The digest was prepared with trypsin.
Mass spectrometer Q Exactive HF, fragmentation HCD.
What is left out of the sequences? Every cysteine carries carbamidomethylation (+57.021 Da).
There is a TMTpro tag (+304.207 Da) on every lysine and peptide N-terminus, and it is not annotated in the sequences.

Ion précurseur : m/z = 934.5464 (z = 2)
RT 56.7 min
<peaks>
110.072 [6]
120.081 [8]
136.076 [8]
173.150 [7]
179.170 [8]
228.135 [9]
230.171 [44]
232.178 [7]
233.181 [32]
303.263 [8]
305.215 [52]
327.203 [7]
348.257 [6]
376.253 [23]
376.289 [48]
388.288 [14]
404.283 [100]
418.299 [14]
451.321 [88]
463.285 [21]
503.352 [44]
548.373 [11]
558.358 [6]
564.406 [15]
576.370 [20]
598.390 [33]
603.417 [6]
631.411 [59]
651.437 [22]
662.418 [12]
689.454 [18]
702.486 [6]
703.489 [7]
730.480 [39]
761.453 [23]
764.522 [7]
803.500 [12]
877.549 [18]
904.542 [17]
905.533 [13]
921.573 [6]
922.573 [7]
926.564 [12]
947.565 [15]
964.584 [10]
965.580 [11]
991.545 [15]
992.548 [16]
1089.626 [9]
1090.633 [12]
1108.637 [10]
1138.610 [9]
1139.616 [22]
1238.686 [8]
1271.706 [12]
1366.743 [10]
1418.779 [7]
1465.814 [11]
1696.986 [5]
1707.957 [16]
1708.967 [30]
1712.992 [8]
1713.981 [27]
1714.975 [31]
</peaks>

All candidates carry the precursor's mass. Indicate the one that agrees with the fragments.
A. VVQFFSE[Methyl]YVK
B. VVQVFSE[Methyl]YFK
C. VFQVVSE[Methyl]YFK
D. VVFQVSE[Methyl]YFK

Option B: VVQVFSE[Methyl]YFK.

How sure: 90%
Peak identities:
b1	404.28
y1	451.32
b3	631.41
whole tag	305.22
a1	376.29
b2	503.35
b4	730.48
y2	598.39
y3	761.45
b5	877.55
y5 M+1	992.55
y5	991.55
b7-H2O M+1	1090.63
b6 M+1	965.58
b6	964.58
y6	1138.61
internal-VQ	228.14
b7-H2O	1089.63
imm F	120.08
imm Y	136.08
internal-VQV	327.20
a3	603.42
a4	702.49